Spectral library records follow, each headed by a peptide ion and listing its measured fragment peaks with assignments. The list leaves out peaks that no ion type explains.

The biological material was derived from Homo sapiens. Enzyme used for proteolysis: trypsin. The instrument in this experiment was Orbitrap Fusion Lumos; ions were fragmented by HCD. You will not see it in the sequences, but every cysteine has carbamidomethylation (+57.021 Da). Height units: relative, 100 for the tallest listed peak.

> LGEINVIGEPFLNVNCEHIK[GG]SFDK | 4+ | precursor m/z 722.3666
186.122 : 20 NV-28 internal / 214.119 : 14 NV internal / 217.133 : 30 PF-28 internal / 245.127 : 21 PF internal / 300.154 : 16 b3
496.240 : 26 y4 / 609.323 : 21 b6-17 / 626.351 : 45 b6 / 654.657 : 60 y15^3 / 696.322 : 47 y10^2
738.374 : 24 y5 / 745.857 : 32 y11^2 / 802.878 : 64 y12^2 / 803.380 : 94 y12^2+i / 850.902 : 19 y13-17^2
859.418 : 80 y13^2 / 925.497 : 41 b9 / 932.952 : 30 y14^2 / 933.456 : 48 y14^2+i / 981.478 : 68 y15^2
981.979 : 100 y15^2+i / 1074.500 : 19 y17^2
Est. probability: 0.98

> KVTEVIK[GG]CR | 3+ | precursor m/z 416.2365
175.119 : 35 y1 / 330.166 : 17 VTE internal / 335.151 : 67 y2 / 529.331 : 26 a5 / 557.330 : 40 b5
577.288 : 100 y3 / 690.367 : 37 y4
Est. probability: 0.99

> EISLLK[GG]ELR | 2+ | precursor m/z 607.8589
173.128 : 9 IS-28 internal / 175.119 : 12 y1 / 201.123 : 8 IS internal / 215.139 : 65 a2 / 225.123 : 7 b2-18
243.134 : 8 b2 / 288.203 : 14 y2 / 312.156 : 15 b3-18 / 330.166 : 6 b3 / 386.738 : 12 y5^2
399.236 : 2 y3-18 / 417.246 : 20 y3 / 425.241 : 10 b4-18 / 443.277 : 4 y6^2 / 485.272 : 3 LK[GG]E internal
486.798 : 7 y7^2 / 659.383 : 56 y4 / 772.467 : 65 y5 / 885.550 : 23 y6 / 954.575 : 3 y7-18
955.558 : 3 y7-17 / 972.581 : 100 y7
Est. probability: 0.99

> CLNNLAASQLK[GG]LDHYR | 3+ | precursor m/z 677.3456
229.093 : 14 NN internal / 246.127 : 100 a2 / 274.121 : 24 b2 / 342.177 : 13 LNN internal / 388.166 : 10 b3
475.243 : 30 y3 / 529.790 : 14 y7^2 / 590.264 : 18 y4 / 615.285 : 10 b5 / 637.343 : 17 y9^2
637.842 : 18 y9^2+i / 671.670 : 16 parent-17^3 / 672.860 : 26 y10^2 / 703.354 : 17 y5 / 708.374 : 56 y11^2
764.917 : 25 y12^2 / 821.940 : 20 y13^2 / 826.386 : 16 b8-18 / 870.446 : 23 y14-17^2 / 878.958 : 45 y14^2
945.480 : 18 y6 / 1058.583 : 26 y7 / 1273.663 : 27 y9 / 1344.706 : 14 y10
Est. probability: 0.99